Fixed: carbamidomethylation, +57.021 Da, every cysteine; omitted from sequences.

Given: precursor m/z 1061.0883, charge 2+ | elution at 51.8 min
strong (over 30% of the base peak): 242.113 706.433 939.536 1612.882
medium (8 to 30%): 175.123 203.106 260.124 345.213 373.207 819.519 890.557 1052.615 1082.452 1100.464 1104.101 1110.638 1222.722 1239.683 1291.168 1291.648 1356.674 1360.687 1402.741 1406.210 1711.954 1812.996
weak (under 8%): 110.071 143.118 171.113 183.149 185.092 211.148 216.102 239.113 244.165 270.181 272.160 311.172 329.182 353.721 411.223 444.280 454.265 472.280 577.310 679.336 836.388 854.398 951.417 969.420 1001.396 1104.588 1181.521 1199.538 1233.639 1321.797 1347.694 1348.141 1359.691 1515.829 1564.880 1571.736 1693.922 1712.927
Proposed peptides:
1. QSLVEDQVGLLPQQLQAVR (prob. 90%)
PTMs: none; Elemental formula: C92H157N27O30; From protein: Sad1 and UNC84 domain containing 2 (SUN2, F6PTU3); Species: Bos taurus
Matched peaks:
ion	m/z
y8	939.536
y11	1222.722
y9	1052.615
y12	1321.797
b3	329.182
y15	1693.922
b4-NH3	411.223
y14	1564.880
b3-H2O	311.172

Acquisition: Source species: Bos taurus. Experimental condition: strain: Holstein; material: rumen epithelium. Digestion: trypsin. Measured on Q Exactive HF (HCD).